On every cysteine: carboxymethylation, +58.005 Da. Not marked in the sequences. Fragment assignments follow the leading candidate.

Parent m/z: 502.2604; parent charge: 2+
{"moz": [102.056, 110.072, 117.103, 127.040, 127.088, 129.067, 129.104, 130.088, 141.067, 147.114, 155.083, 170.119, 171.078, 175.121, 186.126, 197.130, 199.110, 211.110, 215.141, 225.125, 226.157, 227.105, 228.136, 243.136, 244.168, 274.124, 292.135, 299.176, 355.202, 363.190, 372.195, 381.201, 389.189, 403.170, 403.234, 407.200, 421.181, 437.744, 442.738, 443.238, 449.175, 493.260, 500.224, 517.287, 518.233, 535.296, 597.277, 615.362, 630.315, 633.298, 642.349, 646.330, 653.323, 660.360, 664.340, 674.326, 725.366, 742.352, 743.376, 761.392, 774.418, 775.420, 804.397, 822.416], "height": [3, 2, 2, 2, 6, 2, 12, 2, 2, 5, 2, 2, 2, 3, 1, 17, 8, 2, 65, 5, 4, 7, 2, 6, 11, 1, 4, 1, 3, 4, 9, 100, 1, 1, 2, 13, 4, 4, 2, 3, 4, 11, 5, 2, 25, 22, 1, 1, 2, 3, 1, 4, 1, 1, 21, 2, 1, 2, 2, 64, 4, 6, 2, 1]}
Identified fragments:
ion	m/z
y1	147.114
y2	244.168
y3	407.200
y4	535.296
y5	664.340
y6	761.392
y6++	381.201
y7++	437.744
b2	243.136
y1-H2O	129.104
y1-NH3	130.088
y2-H2O	226.157
y3-H2O	389.189
y4-H2O	517.287
y5-H2O	646.330
y6-H2O	743.376
y6-H2O++	372.195
b2-H2O	225.125
b6-H2O	742.352
a1	102.056
a2	215.141
parent-H2O++	493.260
internal PE-CO	199.110
internal PE	227.105
internal KM[Dioxidation]	292.135
internal PEK	355.202
internal EKM[Dioxidation]-H2O	403.170
internal EKM[Dioxidation]	421.181
internal PEKM[Dioxidation]	518.233
Proposed peptide: ELPEKM[Dioxidation]PK
Posterior probability: 0.90
Modified residues: dioxidation on M6
Formula: C43H74N10O15S
Calculated monoisotopic mass: 1002.5056 Da
Matched intensity: 81%
Cleavages seen: 7 of 7
Precursor neutral mass: 1002.506 Da

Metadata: Sample source (organism): Sus scrofa. The sample: material: small intestinal submucosa; treatment: decellularized (commercial). The protease here was trypsin. Acquisition instrument: Orbitrap Fusion.